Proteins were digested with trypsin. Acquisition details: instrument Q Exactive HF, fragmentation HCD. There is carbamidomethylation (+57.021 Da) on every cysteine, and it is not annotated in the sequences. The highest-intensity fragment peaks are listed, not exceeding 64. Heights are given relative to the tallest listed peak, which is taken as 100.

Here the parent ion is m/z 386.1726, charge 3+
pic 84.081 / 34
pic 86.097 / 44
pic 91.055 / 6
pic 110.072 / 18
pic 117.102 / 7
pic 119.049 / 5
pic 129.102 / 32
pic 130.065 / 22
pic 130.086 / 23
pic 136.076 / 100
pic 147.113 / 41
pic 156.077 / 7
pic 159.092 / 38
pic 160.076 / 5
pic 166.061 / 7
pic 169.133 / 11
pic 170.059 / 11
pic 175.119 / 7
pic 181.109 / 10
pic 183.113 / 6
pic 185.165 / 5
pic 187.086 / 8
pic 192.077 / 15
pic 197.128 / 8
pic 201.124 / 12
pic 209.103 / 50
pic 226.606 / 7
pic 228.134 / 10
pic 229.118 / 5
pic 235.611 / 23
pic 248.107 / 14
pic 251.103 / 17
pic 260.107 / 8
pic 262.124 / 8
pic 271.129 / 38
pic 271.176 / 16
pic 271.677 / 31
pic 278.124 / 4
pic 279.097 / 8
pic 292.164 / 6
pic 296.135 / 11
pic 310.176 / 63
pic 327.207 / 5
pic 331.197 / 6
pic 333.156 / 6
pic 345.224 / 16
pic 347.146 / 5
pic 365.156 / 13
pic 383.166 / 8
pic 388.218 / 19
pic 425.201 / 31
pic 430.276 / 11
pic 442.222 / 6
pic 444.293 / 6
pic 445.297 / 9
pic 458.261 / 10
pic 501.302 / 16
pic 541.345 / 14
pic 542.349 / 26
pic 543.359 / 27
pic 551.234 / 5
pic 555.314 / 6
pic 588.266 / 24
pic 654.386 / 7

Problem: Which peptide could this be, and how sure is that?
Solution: AHSSWYDYK (confident)

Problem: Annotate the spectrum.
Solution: 147.113 -> y1, 310.176 -> y2, 425.201 -> y3, 588.266 -> y4, 209.103 -> b2, 296.135 -> b3, 383.166 -> b4, 129.102 -> y1-H2O, 130.086 -> y1-NH3, 292.164 -> y2-H2O, 278.124 -> b3-H2O, 365.156 -> b4-H2O, 551.234 -> b5-H2O, 181.109 -> a2, 251.103 -> int(YD-CO), 279.097 -> int(YD), 84.081 -> imm. K-NH3, 110.072 -> imm. H, 136.076 -> imm. Y, 159.092 -> imm. W

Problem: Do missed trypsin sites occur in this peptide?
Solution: Missed sites: 0.

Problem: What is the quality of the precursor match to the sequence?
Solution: Computed m/z 386.1735, giving -2.2 ppm error.

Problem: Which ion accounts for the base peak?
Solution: m/z 136.076: imm. Y, the immonium ion of tyrosine.